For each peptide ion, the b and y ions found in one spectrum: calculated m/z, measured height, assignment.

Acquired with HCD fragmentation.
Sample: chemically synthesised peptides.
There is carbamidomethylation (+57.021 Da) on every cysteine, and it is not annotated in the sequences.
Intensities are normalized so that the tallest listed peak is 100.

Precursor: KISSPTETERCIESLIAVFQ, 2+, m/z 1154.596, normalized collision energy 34
147.076	65	y1
242.186	11	b2
294.145	100	y2
329.218	8	b3
393.213	6	y3
416.250	9	b4
464.250	5	y4
577.334	2	y5
614.351	2	b6
645.311	5	b11^2+
701.853	4	b12^2+
743.393	6	b7
766.375	11	b13^2+
809.891	17	b14^2+
844.441	13	b8
866.433	29	b15^2+
922.975	20	b16^2+
958.493	19	b17^2+
973.484	3	b9
1008.028	4	b18^2+
1402.699	2	b12

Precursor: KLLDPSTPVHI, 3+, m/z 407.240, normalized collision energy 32
132.102	18	y1
233.145	21	y4^2+
242.186	10	b2
269.161	100	y2
283.668	2	y5^2+
355.270	14	b3
368.229	13	y3
378.219	9	b7^2+
465.282	43	y4
470.297	76	b4
566.330	10	y5
567.350	7	b5
653.362	3	y6
654.382	9	b6
755.430	2	b7

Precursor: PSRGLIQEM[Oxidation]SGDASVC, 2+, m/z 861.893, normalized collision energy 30
179.048	100	y1
278.117	50	y2
365.149	14	y3
436.186	8	y4
511.299	16	b5
514.763	8	b9^2+
586.790	5	b11^2+
624.383	38	b6
644.304	51	b12^2+
679.822	25	b13^2+
723.338	44	b14^2+
752.441	29	b7
772.872	8	b15^2+
881.484	27	b8
1028.519	12	b9
1115.551	7	b10
1172.573	7	b11
1287.600	18	b12
1358.637	18	b13
1445.669	13	b14
1544.737	10	b15

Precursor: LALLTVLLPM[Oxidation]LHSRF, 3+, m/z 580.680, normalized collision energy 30
166.086	11	y1
185.128	59	b2
298.213	59	b3
322.187	2	y2
409.219	8	y3
411.297	5	b4
452.229	94	y7^2+
508.771	27	y8^2+
546.278	10	y4
565.313	32	y9^2+
611.413	3	b6
614.847	19	y10^2+
659.362	8	y5
665.371	34	y11^2+
721.913	10	y12^2+
778.455	6	y13^2+
806.398	5	y6
903.451	100	y7
1016.535	20	y8
1129.619	13	y9

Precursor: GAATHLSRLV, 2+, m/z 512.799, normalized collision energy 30
118.086	7	y1
129.066	17	b2
200.103	28	b3
231.170	5	y2
301.151	15	b4
362.727	89	y6^2+
387.271	9	y3
397.717	47	b8^2+
413.251	76	y7^2+
438.210	25	b5
448.769	59	y8^2+
454.259	40	b9^2+
474.303	66	y4
484.288	17	y9^2+
551.294	19	b6
587.388	100	y5
638.326	3	b7
724.446	86	y6
794.427	5	b8
825.494	31	y7
896.531	13	y8
907.511	2	b9

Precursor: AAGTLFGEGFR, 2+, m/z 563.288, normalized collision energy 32
143.081	19	b2
175.119	6	y1
200.103	8	b3
283.140	15	y5^2+
301.151	12	b4
322.187	2	y2
356.674	1	y6^2+
379.209	16	y3
413.216	2	y7^2+
414.235	3	b5
508.251	6	y4
565.273	63	y5
712.341	100	y6
825.425	41	y7
926.473	8	y8
983.495	31	y9
1054.532	2	y10

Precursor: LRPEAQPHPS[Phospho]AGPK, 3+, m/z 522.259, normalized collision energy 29
147.113	19	y1
244.166	22	y2
270.192	14	b2
284.166	4	b5^2+
301.187	10	y3
348.195	28	b6^2+
372.224	12	y4
396.722	10	b7^2+
435.697	14	y8^2+
465.251	48	b8^2+
496.288	24	b4
567.325	24	b5
636.275	22	y6
648.293	13	y12^2+
661.306	44	b12^2+
695.383	100	b6
870.387	15	y8
929.495	11	b8

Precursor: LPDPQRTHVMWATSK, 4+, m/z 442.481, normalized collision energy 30
147.113	31	y1
211.144	9	b2
234.145	14	y2
326.171	6	b3
335.193	15	y3
406.230	15	y4
473.249	11	b8^2+
481.250	48	y12^3+
519.593	3	y13^3+
522.783	5	b9^2+
551.944	28	y14^3+
588.303	2	b10^2+
592.309	27	y5
672.846	5	y11^2+
721.372	100	y12^2+
723.349	24	y6
778.886	14	y13^2+
822.418	8	y7

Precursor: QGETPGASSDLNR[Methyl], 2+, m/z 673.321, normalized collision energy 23
186.087	5	b2
189.135	1	y1
303.178	2	y2
315.130	14	b3
416.178	29	b4
416.262	3	y3
465.736	68	y9^2+
516.259	14	y10^2+
531.289	2	y4
580.781	1	y11^2+
609.291	1	y12^2+
618.321	6	y5
641.289	4	b7
705.353	20	y6
728.321	1	b8
776.390	4	y7
833.411	9	y8
930.464	100	y9
1031.512	17	y10
1160.554	3	y11
1217.576	2	y12

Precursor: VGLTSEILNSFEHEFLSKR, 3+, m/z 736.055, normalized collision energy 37
157.097	45	b2
175.119	74	y1
252.169	3	y4^2+
270.181	34	b3
303.214	14	y2
325.703	2	y5^2+
371.229	16	b4
390.246	45	y3
458.261	3	b5
458.754	33	y7^2+
503.330	31	y4
523.275	9	y8^2+
587.304	5	b6
596.809	17	y9^2+
640.325	30	y10^2+
650.398	71	y5
697.347	70	y11^2+
753.889	92	y12^2+
779.441	61	y6
810.431	51	y13^2+
874.952	20	y14^2+
916.500	100	y7
918.468	45	y15^2+
968.992	29	y16^2+
1025.534	3	y17^2+
1045.542	72	y8
1054.045	9	y18^2+
1192.611	44	y9
1279.643	60	y10
1393.686	76	y11
1506.770	48	y12
1619.854	6	y13
1748.897	3	y14